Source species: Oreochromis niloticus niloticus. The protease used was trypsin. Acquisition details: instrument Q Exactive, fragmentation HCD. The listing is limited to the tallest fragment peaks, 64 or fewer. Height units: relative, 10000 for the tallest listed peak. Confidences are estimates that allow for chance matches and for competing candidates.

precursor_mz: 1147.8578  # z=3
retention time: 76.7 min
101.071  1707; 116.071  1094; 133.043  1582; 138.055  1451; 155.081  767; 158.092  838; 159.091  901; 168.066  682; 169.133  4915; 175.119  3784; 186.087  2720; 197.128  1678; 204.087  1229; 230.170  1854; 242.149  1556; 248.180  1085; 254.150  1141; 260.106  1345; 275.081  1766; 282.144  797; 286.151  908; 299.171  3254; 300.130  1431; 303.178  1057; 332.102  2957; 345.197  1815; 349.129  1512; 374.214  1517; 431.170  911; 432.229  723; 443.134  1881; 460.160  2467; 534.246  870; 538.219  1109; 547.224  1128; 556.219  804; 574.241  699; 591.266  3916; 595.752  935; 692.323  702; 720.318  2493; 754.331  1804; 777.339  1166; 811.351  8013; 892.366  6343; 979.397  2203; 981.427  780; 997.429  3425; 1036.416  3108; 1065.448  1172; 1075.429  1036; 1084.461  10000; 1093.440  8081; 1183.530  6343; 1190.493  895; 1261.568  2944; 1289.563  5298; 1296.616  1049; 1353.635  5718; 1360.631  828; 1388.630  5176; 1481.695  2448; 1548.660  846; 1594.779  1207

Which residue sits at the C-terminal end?
Arginine, i.e. R.

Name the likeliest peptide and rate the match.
{"(tmt)-DSC(cam)QGDSGGPVVC(cam)NGQLQGIVSWGYGC(cam)AQR": "near certain"}

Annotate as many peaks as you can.
101.071: immonium Q, 133.043: immonium C(cam), 155.081: internal GP, 158.092: y1-NH3, 159.091: immonium W, 169.133: internal PV-CO, 175.119: y1, 186.087: internal QG, 197.128: internal PV, 230.170: whole tag, 242.149: internal QL, 254.150: internal GPV, 260.106: internal VC(cam), 275.081: internal C(cam)N, 286.151: y2-NH3, 299.171: internal GQL, 300.130: internal NGQ, 303.178: y2, 332.102: internal C(cam)NG, 345.197: b1, 374.214: y3, 431.170: internal VC(cam)NG, 432.229: b2, 460.160: internal C(cam)NGQ, 534.246: y4, 591.266: y5, 692.323: a4, 720.318: b4, 754.331: y6, 777.339: b5, 811.351: y7, 892.366: b6, 979.397: b7, 997.429: y8, 1036.416: b8, 1065.448: a9, 1075.429: b9-H2O, 1084.461: y9, 1093.440: b9, 1183.530: y10, 1190.493: b10, 1261.568: a11, 1289.563: b11, 1296.616: y11, 1353.635: y12, 1360.631: a12, 1388.630: b12, 1481.695: y13, 1548.660: b13, 1594.779: y14

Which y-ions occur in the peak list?
y1, y2, y3, y4, y5, y6, y7, y8, y9, y10, y11, y12, y13 and y14.

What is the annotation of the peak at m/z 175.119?
The peak at m/z 175.119 is assigned to y1, which represents the last residue (R), charge 1+.